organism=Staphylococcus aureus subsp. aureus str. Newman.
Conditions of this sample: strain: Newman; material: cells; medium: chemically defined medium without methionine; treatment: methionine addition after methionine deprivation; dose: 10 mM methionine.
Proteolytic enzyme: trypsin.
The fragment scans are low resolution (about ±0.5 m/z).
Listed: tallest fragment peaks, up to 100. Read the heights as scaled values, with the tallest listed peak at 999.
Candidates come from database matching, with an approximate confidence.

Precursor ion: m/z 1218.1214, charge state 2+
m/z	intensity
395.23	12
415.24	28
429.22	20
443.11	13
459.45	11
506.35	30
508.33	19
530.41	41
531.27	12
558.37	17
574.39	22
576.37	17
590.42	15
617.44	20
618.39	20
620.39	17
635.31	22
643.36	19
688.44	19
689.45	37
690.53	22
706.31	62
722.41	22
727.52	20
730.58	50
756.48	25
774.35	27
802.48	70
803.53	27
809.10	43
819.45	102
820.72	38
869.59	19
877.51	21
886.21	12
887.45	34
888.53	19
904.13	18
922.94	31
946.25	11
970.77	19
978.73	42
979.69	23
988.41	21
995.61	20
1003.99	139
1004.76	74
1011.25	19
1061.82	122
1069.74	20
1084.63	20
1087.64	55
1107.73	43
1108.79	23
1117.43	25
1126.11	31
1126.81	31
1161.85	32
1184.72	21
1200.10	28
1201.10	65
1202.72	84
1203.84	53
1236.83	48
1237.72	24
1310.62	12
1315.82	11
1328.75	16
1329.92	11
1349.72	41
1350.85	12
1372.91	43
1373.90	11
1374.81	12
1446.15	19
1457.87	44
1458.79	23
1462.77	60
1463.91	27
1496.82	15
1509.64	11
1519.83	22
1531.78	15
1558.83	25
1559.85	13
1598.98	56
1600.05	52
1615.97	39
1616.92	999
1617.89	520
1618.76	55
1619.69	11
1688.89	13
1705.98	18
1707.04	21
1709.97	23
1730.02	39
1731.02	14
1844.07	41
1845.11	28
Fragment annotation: y4+ = 530.41, y6+ +TV = 730.58, y7+ +F = 877.51, y8+ +T = 978.73, y9+ +E = 1107.73, y10+ +E = 1236.83, y11+ +K[+8.0142] = 1372.91, y13+ +PF = 1616.92, y13++ = 809.10, y14+ +I = 1730.02, y15+ +N = 1844.07, y16++ +Y = 1003.99, y17++ +D = 1061.82, y19++ +AE = 1161.85, b6+ = 706.31, b7+ +I = 819.45, b11+ = 1328.75, b12+ +E = 1457.87, b13+ +T = 1558.83, b14+ +F = 1705.98, y13-H2O+ = 1598.98, b5-H2O+ = 574.39, b6-NH3+ = 689.45, b7-NH3+ = 802.48, y4+ isotope = 531.27, b7-NH3+ isotope = 803.53, y8+ isotope = 979.69, y9+ isotope = 1108.79, y10+ isotope = 1237.72, b11+ isotope = 1329.92, y11+ isotope = 1373.90, b12+ isotope = 1458.79, b13+ isotope = 1559.85, y13+ isotope = 1617.89, b14+ isotope = 1707.04, y14+ isotope = 1731.02, y15+ isotope = 1845.11
Match: IAEDYNIPFK[+8.0142]EETFTVDFLK[+8.0142]
Est. probability: 99%
Not ruled out: n/a
Chemical formula: C102[13C]12H167N19[15N]4O35; Explained intensity: 64%; Backbone bonds with an ion: 13 of 19; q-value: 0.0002; Protein: D-alanine aminotransferase (dat, P63511); Precursor neutral mass: 2434.228 Da; Residues whose order the peaks leave open: A2-E3, P8-F9, T15-V16, D17-K20